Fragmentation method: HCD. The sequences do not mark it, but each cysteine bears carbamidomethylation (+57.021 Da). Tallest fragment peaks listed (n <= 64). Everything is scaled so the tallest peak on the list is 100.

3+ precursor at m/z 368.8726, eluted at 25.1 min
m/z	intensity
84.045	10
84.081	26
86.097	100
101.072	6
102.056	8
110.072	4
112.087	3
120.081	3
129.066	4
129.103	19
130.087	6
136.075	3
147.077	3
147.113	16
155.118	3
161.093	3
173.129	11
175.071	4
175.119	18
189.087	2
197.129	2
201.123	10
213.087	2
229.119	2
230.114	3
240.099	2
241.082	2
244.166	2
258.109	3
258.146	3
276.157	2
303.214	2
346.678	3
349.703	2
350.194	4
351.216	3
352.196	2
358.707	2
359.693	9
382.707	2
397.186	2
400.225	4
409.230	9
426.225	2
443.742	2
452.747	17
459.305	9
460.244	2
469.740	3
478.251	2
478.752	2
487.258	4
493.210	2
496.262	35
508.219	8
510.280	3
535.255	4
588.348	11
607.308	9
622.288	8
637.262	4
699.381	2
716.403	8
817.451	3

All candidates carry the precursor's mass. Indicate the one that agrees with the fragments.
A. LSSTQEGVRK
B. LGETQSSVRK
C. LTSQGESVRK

A: LSSTQEGVRK. In terms of matched b and y ions, the counts are 11 for A, 3 for B and 4 for C.

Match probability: 99%
Fragment matches: 84.045 is Imm-E-H2O; 84.081 is Imm-K-NH3; 86.097 is Imm-L/I; 101.072 is Imm-Q; 102.056 is Imm-E; 112.087 is Imm-R-NH3; 129.103 is y1-H2O; 130.087 is y1-NH3; 147.077 is SS-CO internal; 147.113 is y1; 161.093 is ST-CO internal; 173.129 is a2; 175.071 is SS internal; 189.087 is ST internal; 201.123 is b2; 230.114 is TQ internal; 240.099 is QE-H2O internal; 258.109 is QE internal; 303.214 is y2; 349.703 is y6-H2O++; 350.194 is y6-NH3++; 358.707 is y6++; 400.225 is y7-H2O++; 409.230 is y7++; 443.742 is y8-H2O++; 452.747 is y8++; 459.305 is y4; 487.258 is y9-H2O++; 496.262 is y9++; 588.348 is y5; 699.381 is y6-NH3; 716.403 is y6; 817.451 is y7